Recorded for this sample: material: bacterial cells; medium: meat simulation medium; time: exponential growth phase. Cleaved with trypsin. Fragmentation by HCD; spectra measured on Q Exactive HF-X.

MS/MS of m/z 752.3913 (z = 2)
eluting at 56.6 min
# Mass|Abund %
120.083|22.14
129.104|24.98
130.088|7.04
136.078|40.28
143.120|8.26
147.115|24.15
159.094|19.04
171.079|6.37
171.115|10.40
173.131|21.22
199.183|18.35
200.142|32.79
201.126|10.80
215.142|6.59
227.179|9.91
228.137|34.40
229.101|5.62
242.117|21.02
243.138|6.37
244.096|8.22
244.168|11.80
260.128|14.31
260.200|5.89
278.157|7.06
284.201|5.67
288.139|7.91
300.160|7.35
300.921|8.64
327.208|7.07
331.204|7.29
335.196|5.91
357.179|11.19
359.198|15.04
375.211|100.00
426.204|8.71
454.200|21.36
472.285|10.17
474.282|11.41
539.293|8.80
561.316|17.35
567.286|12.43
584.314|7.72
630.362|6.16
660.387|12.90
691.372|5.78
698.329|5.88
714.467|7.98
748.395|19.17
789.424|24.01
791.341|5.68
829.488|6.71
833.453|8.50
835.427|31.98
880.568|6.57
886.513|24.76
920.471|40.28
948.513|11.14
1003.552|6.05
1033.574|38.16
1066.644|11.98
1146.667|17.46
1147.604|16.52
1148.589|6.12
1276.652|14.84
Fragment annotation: 147.115 = y(1), 278.157 = y(2), 375.211 = y(3), 474.282 = y(4), 561.316 = y(5), 660.387 = y(6), 789.424 = y(7), 920.471 = y(8), 1147.604 = y(10), 1276.652 = y(11), 228.137 = b(3), 357.179 = b(4), 584.314 = b(6), 129.104 = y(1)-H2O, 130.088 = y(1)-NH3, 454.200 = b(5)-NH3, 567.286 = b(6)-NH3, 698.329 = b(7)-NH3, 200.142 = a(3), 143.120 = int. GI-CO, 171.115 = int. GI, 215.142 = int. IE-CO, 243.138 = int. IE, 244.096 = int. EN, 300.160 = int. GIE
Top hit: GGIENLMEVSVPMK [firm]
PTMs: none | Elemental formula: C64H110N16O21S2 | Calculated monoisotopic mass: 1502.7473 Da | Bond coverage: 10 of 13 | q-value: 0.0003
Further peaks fit a co-eluting peptide: STAVLFGDGAGGVLLK, charge 2, m/z 752.93; its peaks: 260.128 = b(3), 260.200 = y(2), 359.198 = b(4), 472.285 = b(5), 829.488 = y(9), 886.513 = y(10), 1146.667 = y(12)